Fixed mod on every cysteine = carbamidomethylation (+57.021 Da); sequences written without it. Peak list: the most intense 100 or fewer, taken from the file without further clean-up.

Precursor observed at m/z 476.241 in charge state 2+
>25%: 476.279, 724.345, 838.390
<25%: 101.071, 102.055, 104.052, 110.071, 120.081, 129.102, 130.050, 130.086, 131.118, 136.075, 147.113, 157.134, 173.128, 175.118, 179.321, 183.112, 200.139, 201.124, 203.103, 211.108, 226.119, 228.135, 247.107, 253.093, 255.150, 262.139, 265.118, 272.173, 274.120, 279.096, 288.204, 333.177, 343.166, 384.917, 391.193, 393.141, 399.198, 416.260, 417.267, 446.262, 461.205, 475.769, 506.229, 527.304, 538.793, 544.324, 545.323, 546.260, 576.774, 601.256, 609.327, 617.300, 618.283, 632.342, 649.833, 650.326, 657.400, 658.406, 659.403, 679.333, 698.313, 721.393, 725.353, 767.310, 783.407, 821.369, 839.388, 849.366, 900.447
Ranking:
#1 LNDYLADK 0.99
Mods: none | Elemental formula: C42H66N10O15 | Calculated mass: 950.4709 Da | Matched intensity: 41% | Bond coverage: 7 of 7 | Observed mass: 950.467 Da | Residues the ladder does not order: none
Annotation: [(838.39, "y7"), (724.35, "y6"), (129.10, "y1-18"), (136.08, "immonium Y"), (333.18, "y3"), (147.11, "y1"), (262.14, "y2"), (446.26, "y4"), (609.33, "y5"), (228.14, "b2"), (821.37, "y7-17"), (839.39, "y7 M+1"), (130.09, "y1-17"), (211.11, "b2-17"), (725.35, "y6 M+1"), (343.17, "b3"), (200.14, "a2"), (506.23, "b4"), (393.14, "NDY internal"), (279.10, "DY internal")]

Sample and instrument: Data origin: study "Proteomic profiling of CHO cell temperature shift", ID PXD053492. The biological material was derived from Cricetulus griseus. Sample details: strain: CHO-K1 (monoclonal antibody producing); material: cells; medium: SFM-II; treatment: 37 °C (no shift). Enzyme: trypsin. Recorded with HCD fragmentation (instrument: Orbitrap Eclipse).